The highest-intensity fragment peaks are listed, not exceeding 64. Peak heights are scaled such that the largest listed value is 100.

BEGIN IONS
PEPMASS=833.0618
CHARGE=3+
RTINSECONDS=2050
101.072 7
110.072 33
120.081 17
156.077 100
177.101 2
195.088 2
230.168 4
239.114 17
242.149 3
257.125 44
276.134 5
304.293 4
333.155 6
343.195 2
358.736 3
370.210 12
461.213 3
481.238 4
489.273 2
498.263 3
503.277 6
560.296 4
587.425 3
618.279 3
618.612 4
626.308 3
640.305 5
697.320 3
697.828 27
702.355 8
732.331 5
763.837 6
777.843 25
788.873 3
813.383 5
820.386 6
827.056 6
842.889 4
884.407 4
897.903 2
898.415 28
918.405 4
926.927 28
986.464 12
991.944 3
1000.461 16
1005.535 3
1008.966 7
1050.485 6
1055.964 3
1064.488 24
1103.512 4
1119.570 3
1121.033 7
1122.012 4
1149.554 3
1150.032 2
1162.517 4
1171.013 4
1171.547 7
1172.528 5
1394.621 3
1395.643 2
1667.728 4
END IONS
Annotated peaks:
156.077  y1
257.125  y2
370.210  y3
498.263  y4
702.355  y6
1103.512  y9
587.425  b1
358.736  b2++
1005.535  b4
503.277  b4++
1119.570  b5
560.296  b5++
640.305  b6++
1394.621  b7
697.828  b7++
777.843  b8++
1667.728  b9
898.415  b10++
926.927  b11++
1000.461  b12++
1064.488  b13++
1121.033  b14++
1171.547  b15++
239.114  y2-H2O
481.238  y4-NH3
813.383  y7-NH3
918.405  b11-NH3++
991.944  b12-NH3++
1055.964  b13-NH3++
827.056  parent-H2O+++
242.149  internal LQ
276.134  internal FQ
333.155  internal QGF
343.195  internal QLT
461.213  internal QGFQ
101.072  Imm-Q
110.072  Imm-H
120.081  Imm-F
230.168  cleaved tag
Ranking:
#1 [TMT6plex]-K[TMT6plex]EC[Carbamidomethyl]ENC[Carbamidomethyl]DC[Carbamidomethyl]LQGFQLTH, very strong, 99%
Modifications: a TMT 6/10/11-plex tag on the N-terminus, a TMT 6/10/11-plex tag on K1, carbamidomethylation on C3, carbamidomethylation on C6 and carbamidomethylation on C8
Molecular formula: C98[13C]8H167N27[15N]2O34S3
Mass error: +1.4 ppm
Explained intensity: 82%
Bond coverage: 14 of 15
From protein: Tubulin beta-3 chain (Tubb3, Q4QRB4)
Organism: Rattus norvegicus
Specificity: one end was not made by the enzyme
Order not shown by the fragments: C3-E4

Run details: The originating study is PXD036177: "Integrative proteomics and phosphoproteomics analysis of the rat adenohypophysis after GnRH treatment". Source organism: Rattus norvegicus. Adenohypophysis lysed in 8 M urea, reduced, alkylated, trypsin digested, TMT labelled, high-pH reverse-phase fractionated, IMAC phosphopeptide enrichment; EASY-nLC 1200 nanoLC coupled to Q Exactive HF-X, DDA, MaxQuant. The sample: material: adenohypophysis; multiplexed conditions: negative control and GnRH (gonadorelin) treated. Proteins were proteolysed with trypsin. Ion dissociation was performed by HCD.